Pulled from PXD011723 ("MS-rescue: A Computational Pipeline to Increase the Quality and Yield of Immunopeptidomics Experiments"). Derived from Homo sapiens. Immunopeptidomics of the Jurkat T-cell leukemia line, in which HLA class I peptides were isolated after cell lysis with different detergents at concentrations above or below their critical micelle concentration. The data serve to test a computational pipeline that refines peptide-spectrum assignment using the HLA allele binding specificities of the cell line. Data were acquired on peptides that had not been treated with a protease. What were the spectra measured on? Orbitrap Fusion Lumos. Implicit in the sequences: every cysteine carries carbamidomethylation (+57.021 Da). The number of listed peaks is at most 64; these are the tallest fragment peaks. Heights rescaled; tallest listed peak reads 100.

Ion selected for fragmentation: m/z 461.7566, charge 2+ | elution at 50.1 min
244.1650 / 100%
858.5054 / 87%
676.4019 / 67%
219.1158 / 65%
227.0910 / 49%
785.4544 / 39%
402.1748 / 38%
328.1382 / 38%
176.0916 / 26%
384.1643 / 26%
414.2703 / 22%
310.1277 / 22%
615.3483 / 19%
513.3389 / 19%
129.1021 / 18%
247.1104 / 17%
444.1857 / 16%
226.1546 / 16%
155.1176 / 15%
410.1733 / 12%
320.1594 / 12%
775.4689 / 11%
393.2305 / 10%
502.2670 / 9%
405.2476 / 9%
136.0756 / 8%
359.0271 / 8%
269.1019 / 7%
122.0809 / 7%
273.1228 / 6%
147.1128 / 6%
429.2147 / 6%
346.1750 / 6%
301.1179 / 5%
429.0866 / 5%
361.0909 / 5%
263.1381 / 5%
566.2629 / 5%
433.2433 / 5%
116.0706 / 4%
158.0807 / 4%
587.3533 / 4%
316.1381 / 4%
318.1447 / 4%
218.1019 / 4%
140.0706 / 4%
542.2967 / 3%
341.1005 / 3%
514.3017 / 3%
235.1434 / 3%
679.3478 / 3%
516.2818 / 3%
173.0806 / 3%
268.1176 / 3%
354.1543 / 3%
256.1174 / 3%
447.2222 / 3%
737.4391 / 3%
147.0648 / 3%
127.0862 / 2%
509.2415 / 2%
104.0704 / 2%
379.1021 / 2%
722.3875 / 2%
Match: M[Oxidation]VYVGIPK - confident, 99%
Modifications: oxidation on M1 | Elemental formula: C43H71N9O11S | Calculated mass: 921.4994 Da | Precursor error: -0.8 ppm | Share of listed intensity explained: 46% | Neutral mass: 921.499 Da
Annotated peaks: y2 = 244.17, y6 = 676.40, a2 = 219.12, y4 = 414.27, b6-CH4SO = 615.35, y5 = 513.34, y1-H2O = 129.10, b2 = 247.11, y2-H2O = 226.15, b3 = 410.17, int(YVG) = 320.16, y7 = 775.47, b5-CH4SO = 502.27, imm(Y) = 136.08, y1 = 147.11, b3-CH4SO = 346.18, b5 = 566.26, int(YVGI) = 433.24, b6 = 679.35, b4 = 509.24